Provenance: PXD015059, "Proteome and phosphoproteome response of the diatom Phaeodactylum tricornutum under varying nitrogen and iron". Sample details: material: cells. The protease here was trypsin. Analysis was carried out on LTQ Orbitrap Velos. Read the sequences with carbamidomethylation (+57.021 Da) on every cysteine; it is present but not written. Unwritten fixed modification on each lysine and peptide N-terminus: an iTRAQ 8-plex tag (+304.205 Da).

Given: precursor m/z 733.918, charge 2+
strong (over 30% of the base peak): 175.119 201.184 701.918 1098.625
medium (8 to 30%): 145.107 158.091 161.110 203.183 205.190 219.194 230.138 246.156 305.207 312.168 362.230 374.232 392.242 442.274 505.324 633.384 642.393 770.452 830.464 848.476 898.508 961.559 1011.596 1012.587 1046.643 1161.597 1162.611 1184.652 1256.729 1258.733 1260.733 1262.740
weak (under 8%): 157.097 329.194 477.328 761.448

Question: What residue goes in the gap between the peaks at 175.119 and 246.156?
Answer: Delta = 71.037; match: alanine (A) (residue mass 71.037).

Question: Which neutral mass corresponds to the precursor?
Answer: That works out to 1465.821 Da: (m/z − 1.00728) × 2.

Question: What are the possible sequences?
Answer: SLQQSLIM(ox)AR (99%)

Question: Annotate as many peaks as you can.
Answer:
y1-NH3+	158.091
y1+	175.119
y2+	246.156
y3-CH4SO+	329.194
b1+	392.242
y4-CH4SO+	442.274
a2+	477.328
b2+	505.324
b3+	633.384
y6-CH4SO+	642.393
p-CH4SO++	701.918
b4+	761.448
y7-CH4SO+	770.452
b5-H2O+	830.464
b5+	848.476
y8-CH4SO+	898.508
b6+	961.559
y9-CH4SO+	1011.596

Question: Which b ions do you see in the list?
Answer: b1, b2, b3, b4, b5 and b6.

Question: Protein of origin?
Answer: Sulfhydryl oxidase (PHATRDRAFT_43224, B7FR17), residues 811 to 820.

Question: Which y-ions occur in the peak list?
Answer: y1 and y2.

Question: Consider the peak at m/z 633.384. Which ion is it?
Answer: m/z: 633.384 | Ion: b3+ | Description: the first 3 residues (SLQ), charge 1+